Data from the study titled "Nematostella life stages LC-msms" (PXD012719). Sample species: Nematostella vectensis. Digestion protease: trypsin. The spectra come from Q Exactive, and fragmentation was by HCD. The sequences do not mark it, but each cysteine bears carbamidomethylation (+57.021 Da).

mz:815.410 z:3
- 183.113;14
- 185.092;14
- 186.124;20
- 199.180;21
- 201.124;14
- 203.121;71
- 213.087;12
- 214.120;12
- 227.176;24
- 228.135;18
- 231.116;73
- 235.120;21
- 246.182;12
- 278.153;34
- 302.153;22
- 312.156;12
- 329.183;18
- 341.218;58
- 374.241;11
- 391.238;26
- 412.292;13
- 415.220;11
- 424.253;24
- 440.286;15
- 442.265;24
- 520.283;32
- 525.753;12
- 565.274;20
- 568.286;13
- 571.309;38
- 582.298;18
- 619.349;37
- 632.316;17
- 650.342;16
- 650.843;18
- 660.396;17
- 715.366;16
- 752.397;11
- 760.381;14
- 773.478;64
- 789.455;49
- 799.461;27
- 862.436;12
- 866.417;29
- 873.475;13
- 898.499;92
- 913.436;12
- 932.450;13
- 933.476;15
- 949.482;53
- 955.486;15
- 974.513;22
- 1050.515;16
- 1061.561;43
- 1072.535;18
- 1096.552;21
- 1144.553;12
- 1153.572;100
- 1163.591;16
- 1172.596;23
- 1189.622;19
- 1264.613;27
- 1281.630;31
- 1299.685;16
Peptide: VMAPHSKDPSIQGFCGIVEIMK 99%
Elemental formula: C107H174N28O31S3 | Theoretical neutral mass: 2443.2062 Da | Source protein: Vitellogenin (NEMVEDRAFT_v1g205229, A7S177) | Organism: Nematostella vectensis | Precursor neutral mass: 2443.208 Da | Peptide ends: one end was not made by the enzyme
Fragment annotation: y10 at 1153.572; b2 at 231.116; a2 at 203.121; y8 at 949.482; y7 at 789.455; y5 at 619.349; y2 at 278.153; y4 at 520.283; y11 at 1281.630; b8 at 866.417; y11-NH3 at 1264.613; y3 at 391.238; b3 at 302.153; y9 at 1096.552; int. PH at 235.120; int. PHSKD at 565.274; int. SIQ at 329.183; b11^2 at 582.298; y11-H2O^2 at 632.316; b11 at 1163.591; b10 at 1050.515; int. PS at 185.092; int. SI at 201.124; int. SI-H2O at 183.113; y10-H2O^2 at 568.286; y8-NH3 at 932.450; int. DP at 213.087; b6^2 at 312.156; b10^2 at 525.753; b17^2 at 913.436